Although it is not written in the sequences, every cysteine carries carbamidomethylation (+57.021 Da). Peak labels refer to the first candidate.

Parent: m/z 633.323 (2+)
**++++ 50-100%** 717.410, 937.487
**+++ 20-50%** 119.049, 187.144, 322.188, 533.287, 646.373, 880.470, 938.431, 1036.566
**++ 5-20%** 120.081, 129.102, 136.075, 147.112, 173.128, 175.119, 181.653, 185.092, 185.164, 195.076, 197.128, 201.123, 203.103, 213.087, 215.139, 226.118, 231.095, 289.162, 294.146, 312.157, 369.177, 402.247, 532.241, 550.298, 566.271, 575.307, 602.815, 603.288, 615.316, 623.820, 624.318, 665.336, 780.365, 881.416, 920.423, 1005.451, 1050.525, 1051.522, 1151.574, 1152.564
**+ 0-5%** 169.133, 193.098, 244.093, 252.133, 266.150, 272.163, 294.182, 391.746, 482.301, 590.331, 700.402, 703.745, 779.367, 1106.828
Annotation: 175.119: y1, 322.188: y2, 550.298: y4, 665.336: y5, 780.365: y6, 881.416: y7, 938.431: y8, 1051.522: y9, 1152.564: y10, 215.139: b2, 533.287: y4-NH3, 920.423: y8-H2O, 197.128: b2-H2O, 187.144: a2, 624.318: precursor-H2O++, 272.163: int TLG, 120.081: Imm-F
First choice: ITLGTN(deam)DIDFR
Confidence in the match: high, 98%
Other possibilities: nothing close
Formula: C55H88N14O20; Calculated monoisotopic mass: 1264.6299 Da; Explained intensity: 27%; Bonds covered: 9 of 10; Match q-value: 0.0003; Organism: Mycobacterium tuberculosis; Observed mass: 1264.631 Da; Order not shown by the fragments: I8-D9

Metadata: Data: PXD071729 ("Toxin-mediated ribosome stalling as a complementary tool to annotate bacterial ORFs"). Source species: Mycobacterium tuberculosis H37Rv. Proteolytic enzyme: trypsin. Recorded on Orbitrap Eclipse.